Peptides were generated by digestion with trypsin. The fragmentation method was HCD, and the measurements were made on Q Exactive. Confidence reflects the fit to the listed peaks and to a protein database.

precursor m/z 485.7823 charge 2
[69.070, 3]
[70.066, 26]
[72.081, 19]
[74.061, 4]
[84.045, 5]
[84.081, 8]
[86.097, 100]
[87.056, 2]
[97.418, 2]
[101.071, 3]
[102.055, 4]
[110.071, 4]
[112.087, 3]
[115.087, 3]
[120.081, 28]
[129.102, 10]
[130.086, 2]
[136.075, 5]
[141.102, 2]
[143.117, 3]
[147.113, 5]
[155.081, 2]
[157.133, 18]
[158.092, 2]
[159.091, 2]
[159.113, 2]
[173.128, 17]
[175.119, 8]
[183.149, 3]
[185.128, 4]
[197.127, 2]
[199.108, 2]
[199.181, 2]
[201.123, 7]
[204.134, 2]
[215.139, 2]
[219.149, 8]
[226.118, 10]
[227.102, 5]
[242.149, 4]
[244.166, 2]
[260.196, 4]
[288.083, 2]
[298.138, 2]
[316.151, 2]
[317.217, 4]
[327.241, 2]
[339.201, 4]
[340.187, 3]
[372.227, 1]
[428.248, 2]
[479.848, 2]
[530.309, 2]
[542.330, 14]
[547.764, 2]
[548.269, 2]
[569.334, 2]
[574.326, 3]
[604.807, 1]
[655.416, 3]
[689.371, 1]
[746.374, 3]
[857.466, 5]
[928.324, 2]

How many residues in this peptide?
Number of residues: 9.

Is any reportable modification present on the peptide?
No, none to report.

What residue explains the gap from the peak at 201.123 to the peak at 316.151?
The step is 115.028; aspartate (D) has residue mass 115.027 and matches it.

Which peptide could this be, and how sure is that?
ISDLPQLGK
Conf.: almost certain

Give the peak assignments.
70.066 → Imm-P
84.045 → Imm-Q-NH3
84.081 → Imm-K-NH3
86.097 → Imm-L/I
101.071 → Imm-Q
129.102 → y1-H2O
130.086 → y1-NH3
147.113 → y1
173.128 → a2
201.123 → b2
204.134 → y2
226.118 → int(PQ)
242.149 → int(QL)
298.138 → b3-H2O
316.151 → b3
317.217 → y3
339.201 → int(LPQ)
428.248 → y4-NH3
542.330 → y5
655.416 → y6
857.466 → y8